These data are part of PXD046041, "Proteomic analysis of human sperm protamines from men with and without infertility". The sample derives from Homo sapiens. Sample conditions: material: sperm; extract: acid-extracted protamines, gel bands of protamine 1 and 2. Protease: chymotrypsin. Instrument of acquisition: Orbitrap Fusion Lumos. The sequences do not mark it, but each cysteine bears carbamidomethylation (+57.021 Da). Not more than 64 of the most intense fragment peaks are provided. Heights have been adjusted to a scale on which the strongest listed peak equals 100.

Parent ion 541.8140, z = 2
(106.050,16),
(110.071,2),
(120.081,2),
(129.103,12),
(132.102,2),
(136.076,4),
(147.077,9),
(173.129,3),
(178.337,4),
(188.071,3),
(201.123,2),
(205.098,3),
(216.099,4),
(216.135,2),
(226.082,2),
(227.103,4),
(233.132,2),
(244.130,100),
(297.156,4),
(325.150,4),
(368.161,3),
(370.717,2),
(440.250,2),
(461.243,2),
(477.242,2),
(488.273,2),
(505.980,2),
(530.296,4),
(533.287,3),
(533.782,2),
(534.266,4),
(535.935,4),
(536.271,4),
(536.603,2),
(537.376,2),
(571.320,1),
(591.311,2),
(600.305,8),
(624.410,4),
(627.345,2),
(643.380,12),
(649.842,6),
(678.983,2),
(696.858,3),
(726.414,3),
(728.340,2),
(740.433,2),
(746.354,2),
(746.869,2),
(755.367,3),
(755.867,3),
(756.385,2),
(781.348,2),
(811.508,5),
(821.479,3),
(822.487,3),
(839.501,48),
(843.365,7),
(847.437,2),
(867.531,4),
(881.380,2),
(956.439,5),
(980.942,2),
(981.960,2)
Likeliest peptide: SQSKVLPVPQ 0.99
Mods: none; Elemental formula: C48H83N13O15; Error: +0.3 ppm; Bonds covered: 6 of 9; From protein: Beta-casein (CSN2, P02666); Species: Bos taurus; Termini: one end was not made by the enzyme
Annotated peaks:
  147.077 y(1)
  216.099 b(2)
  216.135 int SK
  227.103 y(2)-NH3
  244.130 y(2)
  370.717 b(7)++
  440.250 y(4)
  530.296 b(5)
  643.380 b(6)
  740.433 b(7)
  811.508 a(8)
  839.501 b(8)
  867.531 y(8)